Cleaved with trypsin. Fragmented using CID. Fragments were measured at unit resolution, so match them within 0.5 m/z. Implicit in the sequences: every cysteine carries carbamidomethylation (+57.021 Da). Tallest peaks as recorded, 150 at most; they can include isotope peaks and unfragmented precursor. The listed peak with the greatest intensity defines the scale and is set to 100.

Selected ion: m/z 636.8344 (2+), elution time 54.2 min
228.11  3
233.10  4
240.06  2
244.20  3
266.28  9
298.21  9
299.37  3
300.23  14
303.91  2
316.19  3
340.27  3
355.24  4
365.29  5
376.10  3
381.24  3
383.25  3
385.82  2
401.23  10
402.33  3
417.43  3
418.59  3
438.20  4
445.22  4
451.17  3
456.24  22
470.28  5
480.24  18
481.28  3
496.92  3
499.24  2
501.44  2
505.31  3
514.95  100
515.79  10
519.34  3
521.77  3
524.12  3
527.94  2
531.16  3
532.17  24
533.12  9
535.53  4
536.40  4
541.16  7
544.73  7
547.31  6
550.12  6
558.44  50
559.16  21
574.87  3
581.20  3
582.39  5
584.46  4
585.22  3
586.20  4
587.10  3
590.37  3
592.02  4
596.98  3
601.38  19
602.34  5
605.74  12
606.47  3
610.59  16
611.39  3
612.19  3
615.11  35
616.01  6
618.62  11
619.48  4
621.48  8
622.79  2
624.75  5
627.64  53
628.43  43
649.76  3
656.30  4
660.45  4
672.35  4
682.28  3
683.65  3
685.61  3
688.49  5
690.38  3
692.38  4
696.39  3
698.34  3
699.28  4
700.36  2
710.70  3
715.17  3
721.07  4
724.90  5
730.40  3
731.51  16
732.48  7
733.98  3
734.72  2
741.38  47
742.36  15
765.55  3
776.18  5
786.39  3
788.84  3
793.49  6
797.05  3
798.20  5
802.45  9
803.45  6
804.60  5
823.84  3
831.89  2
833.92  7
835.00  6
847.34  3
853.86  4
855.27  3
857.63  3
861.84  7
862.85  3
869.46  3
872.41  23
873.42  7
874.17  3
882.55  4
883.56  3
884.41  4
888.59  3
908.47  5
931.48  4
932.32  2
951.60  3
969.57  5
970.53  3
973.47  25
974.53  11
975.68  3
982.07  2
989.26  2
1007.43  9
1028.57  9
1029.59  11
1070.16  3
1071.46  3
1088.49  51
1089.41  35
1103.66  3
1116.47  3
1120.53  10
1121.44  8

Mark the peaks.
266.28 y2; 365.29 y3; 480.24 y4; 741.38 y6; 872.41 y7; 973.47 y8; 1088.49 y9; 601.38 y10(2+); 300.23 b3; 401.23 b4; 532.17 b5; 1007.43 b9; 1120.53 b10; 383.25 b4-18; 627.64 p-18(2+); 402.33 b4 iso1; 481.28 y4 iso1; 533.12 b5 iso1; 742.36 y6 iso1; 873.42 y7 iso1; 974.53 y8 iso1; 1089.41 y9 iso1; 1121.44 b10 iso1

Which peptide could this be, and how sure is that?
ALDTMNFDVIK[Label:13C(6)]
Confidence: secure

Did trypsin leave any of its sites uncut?
Zero.